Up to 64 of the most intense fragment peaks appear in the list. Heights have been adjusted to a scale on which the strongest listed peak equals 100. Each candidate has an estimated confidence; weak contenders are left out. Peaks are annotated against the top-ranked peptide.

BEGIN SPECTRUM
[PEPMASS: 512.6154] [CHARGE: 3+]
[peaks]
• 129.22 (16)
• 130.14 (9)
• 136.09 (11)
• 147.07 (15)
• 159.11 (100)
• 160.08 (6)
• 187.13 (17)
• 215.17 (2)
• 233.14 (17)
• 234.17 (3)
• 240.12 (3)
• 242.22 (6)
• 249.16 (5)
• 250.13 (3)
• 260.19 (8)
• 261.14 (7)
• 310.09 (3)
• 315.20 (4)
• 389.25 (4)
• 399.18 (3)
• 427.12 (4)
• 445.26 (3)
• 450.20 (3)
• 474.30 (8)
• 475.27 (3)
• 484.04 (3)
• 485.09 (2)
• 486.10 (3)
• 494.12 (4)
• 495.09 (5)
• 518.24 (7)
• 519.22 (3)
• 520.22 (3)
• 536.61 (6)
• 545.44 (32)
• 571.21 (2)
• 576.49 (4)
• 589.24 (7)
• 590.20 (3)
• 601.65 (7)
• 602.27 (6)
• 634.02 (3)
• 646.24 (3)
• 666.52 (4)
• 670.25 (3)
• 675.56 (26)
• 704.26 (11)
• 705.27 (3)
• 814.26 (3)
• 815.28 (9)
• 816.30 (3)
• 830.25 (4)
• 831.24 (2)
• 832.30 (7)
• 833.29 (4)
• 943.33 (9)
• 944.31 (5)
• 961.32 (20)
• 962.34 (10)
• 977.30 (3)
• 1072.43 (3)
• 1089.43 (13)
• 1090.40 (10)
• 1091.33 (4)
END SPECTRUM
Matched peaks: [(159.11, "a2"), (545.44, "y9++"), (675.56, "y11++"), (961.32, "y8"), (187.13, "y3++ or b2"), (147.07, "y1"), (1089.43, "y9"), (704.26, "y6 or b6"), (962.34, "y8 isotope"), (1090.40, "y9 isotope"), (815.28, "y7-NH3 or b7-NH3"), (943.33, "y8-H2O"), (260.19, "y2"), (601.65, "y10++"), (589.24, "y5"), (1072.43, "y9-NH3"), (590.20, "y5 isotope"), (571.21, "y5-H2O")]
Rank 1: SVFLKEQN(deam)DTLIK
Reliability: 50%
Other possibilities: SVFLKEQ(deam)NDTLIK, probability 45%
The peaks do not settle the modification site.

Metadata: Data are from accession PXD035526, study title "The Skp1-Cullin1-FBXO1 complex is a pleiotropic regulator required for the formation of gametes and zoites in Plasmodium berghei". The specimen is from Plasmodium berghei anka. Sample conditions: strain: ANKA; extract: anti-HA co-immunoprecipitation. Fragments were measured at unit resolution, so match them within 0.5 m/z.